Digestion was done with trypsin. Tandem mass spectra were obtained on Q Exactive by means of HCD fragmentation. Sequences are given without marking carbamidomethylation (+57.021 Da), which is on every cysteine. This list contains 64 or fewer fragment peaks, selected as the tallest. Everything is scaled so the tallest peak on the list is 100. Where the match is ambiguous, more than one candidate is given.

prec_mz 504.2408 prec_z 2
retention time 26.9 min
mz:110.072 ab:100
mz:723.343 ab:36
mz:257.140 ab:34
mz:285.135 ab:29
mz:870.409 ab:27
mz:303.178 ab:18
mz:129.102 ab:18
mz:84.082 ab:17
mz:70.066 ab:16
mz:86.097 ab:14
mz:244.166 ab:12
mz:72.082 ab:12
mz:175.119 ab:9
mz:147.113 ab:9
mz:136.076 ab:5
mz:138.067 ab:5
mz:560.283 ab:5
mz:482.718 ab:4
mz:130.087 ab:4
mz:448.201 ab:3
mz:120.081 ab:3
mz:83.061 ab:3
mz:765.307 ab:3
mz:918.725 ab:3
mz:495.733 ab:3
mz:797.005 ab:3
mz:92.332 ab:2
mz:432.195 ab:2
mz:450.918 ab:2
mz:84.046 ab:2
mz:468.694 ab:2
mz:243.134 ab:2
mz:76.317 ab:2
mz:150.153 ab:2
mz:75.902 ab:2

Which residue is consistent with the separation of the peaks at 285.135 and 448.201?
They sit 163.066 apart, and that matches tyrosine (Y) (residue mass 163.063).

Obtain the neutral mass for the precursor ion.
The expression (m/z − 1.00728) × 2 evaluates to 1006.467 Da.

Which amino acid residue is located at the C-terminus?
Arginine, R.

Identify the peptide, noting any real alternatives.
HFYQEQR
Match probability: 0.99
Not ruled out: none in contention

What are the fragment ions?
110.07 imm(H), 723.34 y5, 257.14 a2, 285.14 b2, 870.41 y6, 303.18 y2, 175.12 y1, 136.08 imm(Y), 560.28 y4, 448.20 b3, 120.08 imm(F), 84.05 imm(E-H2O)

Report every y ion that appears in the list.
y1, y2, y4, y5 and y6.